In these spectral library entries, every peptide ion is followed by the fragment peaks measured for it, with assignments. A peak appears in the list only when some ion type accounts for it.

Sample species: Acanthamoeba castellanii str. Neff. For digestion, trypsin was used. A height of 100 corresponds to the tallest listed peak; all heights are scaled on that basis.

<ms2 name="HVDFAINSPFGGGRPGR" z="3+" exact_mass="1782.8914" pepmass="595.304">
<masses>110.071 120.081 175.119 209.139 237.134 263.102 329.193 352.161 499.229 570.266 639.331 656.358 683.351 765.380 786.395 797.387 883.453 900.477 970.485 987.509 1084.527 1101.553 1285.673 1415.720 1432.742 1530.747 1547.769 1629.822 1646.836 1783.896</masses>
<heights>22.8 1.1 1.2 24.2 15.9 1.9 4.0 2.7 1.1 3.4 2.0 1.5 2.0 1.0 1.3 1.1 4.7 10.5 1.9 5.4 4.6 9.2 12.7 2.1 41.2 6.8 100.0 2.3 42.6 50.0</heights>
<ion>"immonium H" "immonium F" "y1+" "a2+" "b2+" "internal-DF" "y3+" "b3+" "b4+" "b5+" "y7-NH3+" "y7+" "b6+" "y15-H2O++" "y8-NH3+" "b7+" "y9-NH3+" "y9+" "y10-NH3+" "y10+" "y11-NH3+" "y11+" "y13+" "y14-NH3+" "y14+" "y15-NH3+" "y15+" "y16-NH3+" "y16+" "parent+"</ion>
</ms2>
Confidence: near certain, 99%